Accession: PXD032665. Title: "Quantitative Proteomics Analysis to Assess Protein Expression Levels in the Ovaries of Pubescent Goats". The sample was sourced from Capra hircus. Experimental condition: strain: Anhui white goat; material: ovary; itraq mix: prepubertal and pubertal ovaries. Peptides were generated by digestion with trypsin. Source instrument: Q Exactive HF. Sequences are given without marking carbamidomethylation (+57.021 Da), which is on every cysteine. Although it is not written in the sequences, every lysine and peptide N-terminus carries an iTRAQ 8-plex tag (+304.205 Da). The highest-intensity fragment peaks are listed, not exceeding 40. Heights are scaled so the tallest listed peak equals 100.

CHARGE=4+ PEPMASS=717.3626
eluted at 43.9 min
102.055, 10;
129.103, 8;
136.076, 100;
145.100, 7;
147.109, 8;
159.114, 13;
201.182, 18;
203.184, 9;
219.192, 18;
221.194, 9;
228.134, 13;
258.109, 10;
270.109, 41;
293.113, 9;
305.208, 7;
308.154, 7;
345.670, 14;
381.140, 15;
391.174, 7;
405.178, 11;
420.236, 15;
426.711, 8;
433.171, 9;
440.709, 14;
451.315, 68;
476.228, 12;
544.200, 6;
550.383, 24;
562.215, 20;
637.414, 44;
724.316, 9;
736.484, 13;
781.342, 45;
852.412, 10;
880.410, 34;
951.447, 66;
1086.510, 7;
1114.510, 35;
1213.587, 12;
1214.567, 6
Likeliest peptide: DGSCGVAYVVQEPGDYEVSVK
Posterior probability: 99%
Close rivals: n/a
Mods: only the fixed ones
Chemical formula: C111[13C]14H196N30[15N]2O42S
Monoisotopic mass: 2865.4316 Da
Precursor error: -3.6 ppm
Explained intensity: 75%
Bonds covered: 11 of 20
Protein: Filamin A (FLNA, A0A452E7C9)
Location: 2290-2310
Precursor neutral mass: 2865.421 Da
Labelled peaks:
- 451.32: y1
- 550.38: y2
- 637.41: y3
- 736.48: y4
- 420.24: b1
- 724.32: b4
- 781.34: b5
- 880.41: b6
- 951.45: b7
- 1114.51: b8
- 1213.59: b9
- 852.41: a6
- 1086.51: a8
- 228.13: int. VQ
- 258.11: int. QE
- 270.11: int. PGD
- 293.11: int. YE
- 433.17: int. PGDY
- 562.22: int. PGDYE
- 102.06: imm(E)
- 136.08: imm(Y)